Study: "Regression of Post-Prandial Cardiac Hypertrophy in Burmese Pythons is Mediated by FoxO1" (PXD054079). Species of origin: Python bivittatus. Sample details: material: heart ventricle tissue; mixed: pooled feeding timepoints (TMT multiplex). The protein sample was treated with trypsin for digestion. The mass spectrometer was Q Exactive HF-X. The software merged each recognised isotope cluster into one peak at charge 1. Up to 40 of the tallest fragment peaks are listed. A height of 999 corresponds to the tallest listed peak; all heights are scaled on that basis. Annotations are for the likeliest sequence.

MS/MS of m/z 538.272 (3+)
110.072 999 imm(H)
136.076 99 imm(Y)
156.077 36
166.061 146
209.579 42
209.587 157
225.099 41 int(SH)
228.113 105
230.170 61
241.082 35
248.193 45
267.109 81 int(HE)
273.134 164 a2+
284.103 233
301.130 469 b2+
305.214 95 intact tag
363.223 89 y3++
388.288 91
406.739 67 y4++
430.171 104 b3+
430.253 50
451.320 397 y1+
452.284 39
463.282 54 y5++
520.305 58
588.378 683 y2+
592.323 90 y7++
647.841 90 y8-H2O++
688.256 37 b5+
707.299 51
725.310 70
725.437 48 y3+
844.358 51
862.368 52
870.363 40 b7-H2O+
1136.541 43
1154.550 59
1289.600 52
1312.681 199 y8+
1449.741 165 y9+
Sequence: YHEEEISHHK[+304.2071]
Confidence: 0.99
Alternatives: -
Modified residues: a TMTpro tag on K10
Chemical formula: C65[13C]7H106N18[15N]2O22
Monoisotopic mass: 1611.7966 Da
Cleavages seen: 8 of 9
Source protein: ATPase inhibitor, mitochondrial (ATP5IF1, A0A9F2WHK7)
Location: 82-91
Precursor neutral mass: 1611.794 Da
Stretches of unproven order: none